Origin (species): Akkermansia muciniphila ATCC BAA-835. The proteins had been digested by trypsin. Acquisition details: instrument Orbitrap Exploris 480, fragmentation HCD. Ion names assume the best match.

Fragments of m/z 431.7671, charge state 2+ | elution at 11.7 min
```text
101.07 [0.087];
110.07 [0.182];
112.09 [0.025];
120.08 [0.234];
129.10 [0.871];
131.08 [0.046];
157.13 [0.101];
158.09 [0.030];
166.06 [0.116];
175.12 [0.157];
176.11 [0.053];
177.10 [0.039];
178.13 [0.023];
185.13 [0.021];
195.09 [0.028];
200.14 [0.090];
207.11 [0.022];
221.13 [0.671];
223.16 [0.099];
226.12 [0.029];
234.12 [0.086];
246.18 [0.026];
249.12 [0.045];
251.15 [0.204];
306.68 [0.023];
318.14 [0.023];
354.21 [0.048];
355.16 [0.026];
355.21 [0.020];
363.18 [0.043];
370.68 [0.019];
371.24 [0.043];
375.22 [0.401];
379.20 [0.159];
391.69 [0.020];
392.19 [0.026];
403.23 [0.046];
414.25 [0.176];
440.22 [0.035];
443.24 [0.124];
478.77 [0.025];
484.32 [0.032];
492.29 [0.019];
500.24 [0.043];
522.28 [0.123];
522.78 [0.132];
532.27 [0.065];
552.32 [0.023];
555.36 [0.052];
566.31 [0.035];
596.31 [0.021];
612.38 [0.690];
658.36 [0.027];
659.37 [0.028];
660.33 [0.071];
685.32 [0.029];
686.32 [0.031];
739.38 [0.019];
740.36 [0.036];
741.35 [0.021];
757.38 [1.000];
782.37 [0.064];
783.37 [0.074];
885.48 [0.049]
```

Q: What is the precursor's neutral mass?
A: That works out to 861.520 Da: (m/z − 1.00728) × 2.

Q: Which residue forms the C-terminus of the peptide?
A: Arginine, R.

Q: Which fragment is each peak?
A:
110.07: imm. H
112.09: imm. R-NH3
158.09: y1-NH3+
175.12: y1+
223.16: a2+
251.15: b2+
354.21: y3-NH3+
371.24: y3+
375.22: y7++
484.32: y4+
492.29: b5+
555.36: y5+
612.38: y6+

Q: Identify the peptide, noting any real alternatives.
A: LHGALPVR
Probability: 99%
Probably mixed in: TFSAKPQEVER, charge 3, m/z 431.23; its peaks: b2+ 249.12, y3+ 403.23, y4+ 532.27, y5+ 660.33, y6+ 757.38, y7+ 885.48